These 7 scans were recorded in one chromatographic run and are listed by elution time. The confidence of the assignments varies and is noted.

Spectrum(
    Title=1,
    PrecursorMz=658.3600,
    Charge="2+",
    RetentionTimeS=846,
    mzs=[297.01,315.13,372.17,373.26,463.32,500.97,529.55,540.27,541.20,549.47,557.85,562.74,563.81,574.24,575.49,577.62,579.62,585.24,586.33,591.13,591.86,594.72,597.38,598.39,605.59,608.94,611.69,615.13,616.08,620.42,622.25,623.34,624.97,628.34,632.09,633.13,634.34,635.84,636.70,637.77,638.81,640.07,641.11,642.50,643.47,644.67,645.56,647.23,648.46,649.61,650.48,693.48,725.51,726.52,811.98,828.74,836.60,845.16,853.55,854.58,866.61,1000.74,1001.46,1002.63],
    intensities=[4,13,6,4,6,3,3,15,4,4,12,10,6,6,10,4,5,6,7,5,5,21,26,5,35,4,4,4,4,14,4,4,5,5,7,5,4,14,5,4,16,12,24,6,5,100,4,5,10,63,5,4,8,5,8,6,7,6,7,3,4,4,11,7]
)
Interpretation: SNNFQKPK[Carbamidomethyl]PAK
Confidence: uncertain, 55%
Could also be: SNNFQK[Carbamidomethyl]PKPAK, outside chance, 20%; another sequence or form, outside chance, 25%
What each peak is (best match):
315.13	y3
463.32	b4
557.85	y9²⁺
574.24	b5-NH3
597.38	y5
598.39	y5+i
649.61	prec-H2O²⁺
725.51	y6
836.60	y7-NH3
853.55	y7
854.58	y7+i
1001.46	b8
1002.63	b8+i

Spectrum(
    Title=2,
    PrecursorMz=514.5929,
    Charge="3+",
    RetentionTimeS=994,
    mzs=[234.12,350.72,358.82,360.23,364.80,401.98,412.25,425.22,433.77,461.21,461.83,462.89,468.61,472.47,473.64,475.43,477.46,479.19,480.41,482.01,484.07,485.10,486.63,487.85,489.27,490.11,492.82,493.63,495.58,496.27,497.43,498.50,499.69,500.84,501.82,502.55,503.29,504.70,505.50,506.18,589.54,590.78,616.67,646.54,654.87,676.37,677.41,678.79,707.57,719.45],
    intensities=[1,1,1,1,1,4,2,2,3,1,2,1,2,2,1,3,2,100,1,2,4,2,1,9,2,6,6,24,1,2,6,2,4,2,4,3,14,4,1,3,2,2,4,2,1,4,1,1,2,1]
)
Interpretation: [Carbamidomethyl]-KKEFEM[Oxidation]SNLQSK
Confidence: outside chance, 15%
Could also be: KKEFE[Carbamidomethyl]M[Oxidation]SNLQSK, outside chance, 10%; K[Carbamidomethyl]KEFEM[Oxidation]SNLQSK, outside chance, 10%; another sequence or form, favoured, 65%
What each peak is (best match):
433.77	b6²⁺
475.43	y4
589.54	y5
676.37	y6
677.41	y6+i

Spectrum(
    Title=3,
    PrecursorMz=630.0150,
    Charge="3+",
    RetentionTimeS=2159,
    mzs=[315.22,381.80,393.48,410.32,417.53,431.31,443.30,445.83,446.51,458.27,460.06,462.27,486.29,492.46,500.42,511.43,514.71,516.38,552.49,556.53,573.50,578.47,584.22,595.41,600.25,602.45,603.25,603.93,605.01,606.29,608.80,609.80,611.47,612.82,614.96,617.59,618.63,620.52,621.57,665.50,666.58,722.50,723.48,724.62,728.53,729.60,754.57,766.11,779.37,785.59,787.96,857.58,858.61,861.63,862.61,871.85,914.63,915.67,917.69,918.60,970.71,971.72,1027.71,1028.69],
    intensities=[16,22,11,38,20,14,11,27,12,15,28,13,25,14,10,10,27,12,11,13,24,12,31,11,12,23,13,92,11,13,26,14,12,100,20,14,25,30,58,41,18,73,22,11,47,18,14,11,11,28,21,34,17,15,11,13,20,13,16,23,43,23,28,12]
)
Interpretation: [Carbamidomethyl]-ARPEPNPVIEGDLKPAK
Confidence: outside chance, 30%
Could also be: ARPE[Carbamidomethyl]PNPVIEGDLKPAK, outside chance, 20%; ARPEPNPVIEGD[Carbamidomethyl]LKPAK, outside chance, 15%; another sequence or form, outside chance, 35%
What each peak is (best match):
315.22	y3
410.32	b7²⁺
443.30	y4
460.06	b8²⁺ or y13³⁺
511.43	b4
516.38	b9²⁺
556.53	y5
584.22	y11²⁺
722.50	b6
728.53	y7
729.60	y7+i
857.58	y8
858.61	y8+i
871.85	b16²⁺ or y16-H2O²⁺
918.60	b8
970.71	y9
971.72	y9+i

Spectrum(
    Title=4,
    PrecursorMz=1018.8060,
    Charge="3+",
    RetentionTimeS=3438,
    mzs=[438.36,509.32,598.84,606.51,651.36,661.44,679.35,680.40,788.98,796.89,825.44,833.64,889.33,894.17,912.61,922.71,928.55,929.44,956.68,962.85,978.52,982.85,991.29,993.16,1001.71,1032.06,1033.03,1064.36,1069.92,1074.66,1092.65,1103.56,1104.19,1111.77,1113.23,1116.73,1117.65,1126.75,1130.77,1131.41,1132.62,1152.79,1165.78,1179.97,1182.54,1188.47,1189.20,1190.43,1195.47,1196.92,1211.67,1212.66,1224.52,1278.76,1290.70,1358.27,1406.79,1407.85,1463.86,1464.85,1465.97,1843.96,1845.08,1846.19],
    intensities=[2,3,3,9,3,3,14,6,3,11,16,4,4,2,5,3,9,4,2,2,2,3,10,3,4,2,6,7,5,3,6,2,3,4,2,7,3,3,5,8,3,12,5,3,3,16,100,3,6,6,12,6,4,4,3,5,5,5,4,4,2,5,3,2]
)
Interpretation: GLP[Oxidation]GPP[Oxidation]GAP[Oxidation]GPQGFQGPPGEP[Oxidation]GEPGGSGPMGPR
Confidence: outside chance, 35%
Could also be: another sequence or form, favoured, 65%
What each peak is:
438.36	b5
606.51	y13²⁺
661.44	b8-H2O
679.35	b8
680.40	b8+i
912.61	y10
922.71	b20²⁺
928.55	b11-H2O
929.44	b11-H2O+i
991.29	y21²⁺
1074.66	b12
1131.41	b13
1188.47	y25²⁺
1211.67	y13
1212.66	y13+i
1278.76	b14
1406.79	b15
1407.85	b15+i
1463.86	b16
1464.85	b16+i
1843.96	b20
1845.08	b20+i

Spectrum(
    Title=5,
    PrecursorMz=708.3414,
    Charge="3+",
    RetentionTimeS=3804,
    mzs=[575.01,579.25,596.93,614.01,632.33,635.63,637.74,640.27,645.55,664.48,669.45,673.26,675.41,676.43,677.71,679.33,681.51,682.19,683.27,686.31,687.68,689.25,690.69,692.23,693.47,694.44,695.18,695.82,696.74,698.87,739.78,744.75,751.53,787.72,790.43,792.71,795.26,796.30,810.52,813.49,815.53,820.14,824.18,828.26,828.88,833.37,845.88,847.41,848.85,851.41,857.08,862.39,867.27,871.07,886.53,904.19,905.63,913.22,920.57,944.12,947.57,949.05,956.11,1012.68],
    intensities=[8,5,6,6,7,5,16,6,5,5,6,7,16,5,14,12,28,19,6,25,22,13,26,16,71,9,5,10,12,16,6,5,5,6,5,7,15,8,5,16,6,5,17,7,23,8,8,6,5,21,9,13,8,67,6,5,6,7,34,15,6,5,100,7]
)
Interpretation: VLAVN[Deamidated]QENERLMEEYER
Confidence: uncertain, 60%
Could also be: VLAVNQEN[Deamidated]ERLMEEYER, outside chance, 20%; VLAVNQ[Deamidated]ENERLMEEYER, outside chance, 5%
What each peak is (best match):
813.49	y12²⁺
828.88	b14²⁺
871.07	y13²⁺
920.57	y14²⁺
956.11	y15²⁺

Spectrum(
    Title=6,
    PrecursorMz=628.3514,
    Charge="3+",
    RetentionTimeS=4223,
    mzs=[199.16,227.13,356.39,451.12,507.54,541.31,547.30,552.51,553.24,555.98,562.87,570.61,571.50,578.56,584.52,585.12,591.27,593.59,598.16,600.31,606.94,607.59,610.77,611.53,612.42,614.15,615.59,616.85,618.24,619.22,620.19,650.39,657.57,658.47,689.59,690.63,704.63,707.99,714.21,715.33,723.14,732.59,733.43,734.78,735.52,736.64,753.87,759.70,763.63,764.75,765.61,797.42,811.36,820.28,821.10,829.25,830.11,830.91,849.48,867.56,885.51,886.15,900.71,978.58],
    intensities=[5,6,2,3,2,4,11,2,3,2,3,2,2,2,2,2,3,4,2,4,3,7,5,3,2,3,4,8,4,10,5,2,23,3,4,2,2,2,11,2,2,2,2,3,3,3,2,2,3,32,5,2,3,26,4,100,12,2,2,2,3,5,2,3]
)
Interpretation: not identified

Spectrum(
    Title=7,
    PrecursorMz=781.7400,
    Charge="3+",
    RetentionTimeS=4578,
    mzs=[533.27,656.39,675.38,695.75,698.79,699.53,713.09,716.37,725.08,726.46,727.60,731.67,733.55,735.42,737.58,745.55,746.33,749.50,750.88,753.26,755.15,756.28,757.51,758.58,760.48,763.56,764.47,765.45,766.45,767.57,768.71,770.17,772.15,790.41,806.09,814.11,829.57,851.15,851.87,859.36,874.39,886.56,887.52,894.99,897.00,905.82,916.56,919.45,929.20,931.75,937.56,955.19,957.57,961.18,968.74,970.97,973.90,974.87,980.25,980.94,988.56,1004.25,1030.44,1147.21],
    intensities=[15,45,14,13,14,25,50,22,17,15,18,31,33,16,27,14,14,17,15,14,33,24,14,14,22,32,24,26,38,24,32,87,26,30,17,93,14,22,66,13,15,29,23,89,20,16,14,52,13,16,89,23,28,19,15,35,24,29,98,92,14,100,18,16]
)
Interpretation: [Carbamyl]-AKIKLEQQVDDLEGSLEQEK
Confidence: uncertain, 50%
Could also be: AKIK[Carbamyl]LEQQVDDLEGSLEQEK, outside chance, 15%; AK[Carbamyl]IKLEQQVDDLEGSLEQEK, outside chance, 10%; another sequence or form, outside chance, 25%
What each peak is (best match):
533.27	y4
656.39	b11²⁺
713.09	b12²⁺
716.37	y6-NH3
726.46	b6
733.55	y6
745.55	y13²⁺
790.41	y7
806.09	b14²⁺
919.45	y8
970.97	b17²⁺

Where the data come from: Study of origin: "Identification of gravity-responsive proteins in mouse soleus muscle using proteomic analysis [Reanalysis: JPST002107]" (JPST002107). Sample from Mus musculus. Experimental condition: strain: C57BL/6J; material: soleus muscle; treatment: hindlimb unloading. Proteins were cut into peptides with trypsin. Recorded on LTQ Orbitrap Elite. Fragment m/z values are accurate only to about 0.5.